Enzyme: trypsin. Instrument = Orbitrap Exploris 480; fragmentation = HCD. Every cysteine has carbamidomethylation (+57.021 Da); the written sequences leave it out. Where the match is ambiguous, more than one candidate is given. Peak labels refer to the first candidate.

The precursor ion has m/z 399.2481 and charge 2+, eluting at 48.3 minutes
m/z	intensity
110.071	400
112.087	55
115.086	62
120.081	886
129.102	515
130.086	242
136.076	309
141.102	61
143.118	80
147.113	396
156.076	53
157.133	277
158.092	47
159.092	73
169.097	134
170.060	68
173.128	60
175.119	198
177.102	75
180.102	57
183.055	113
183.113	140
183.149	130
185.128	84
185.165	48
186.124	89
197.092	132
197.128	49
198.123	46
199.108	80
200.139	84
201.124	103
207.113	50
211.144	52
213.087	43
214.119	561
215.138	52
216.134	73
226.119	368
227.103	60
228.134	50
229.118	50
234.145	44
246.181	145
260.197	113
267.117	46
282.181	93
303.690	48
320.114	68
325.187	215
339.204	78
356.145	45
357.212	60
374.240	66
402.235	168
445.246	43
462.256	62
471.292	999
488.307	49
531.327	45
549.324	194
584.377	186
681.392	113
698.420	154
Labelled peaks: y1 +K at 147.113; y2 +V at 246.181; y3 +Q at 374.240; y4 +P at 471.292; y5 +I at 584.377; y6 +N at 698.420; b2 +VN at 214.119; y1-H2O at 129.102; y1-NH3 at 130.086; y3-NH3 at 357.212; y6-NH3 at 681.392; b2-NH3 at 197.092; a2 at 186.124; internal NIP at 325.187; internal IPQ at 339.204
Top candidate: VNIPQVK - 99%
Modified residues: none
Chemical formula: C36H64N10O10
Matched intensity: 41%
Bond coverage: 6 of 6
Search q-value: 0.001
Observed mass: 796.482 Da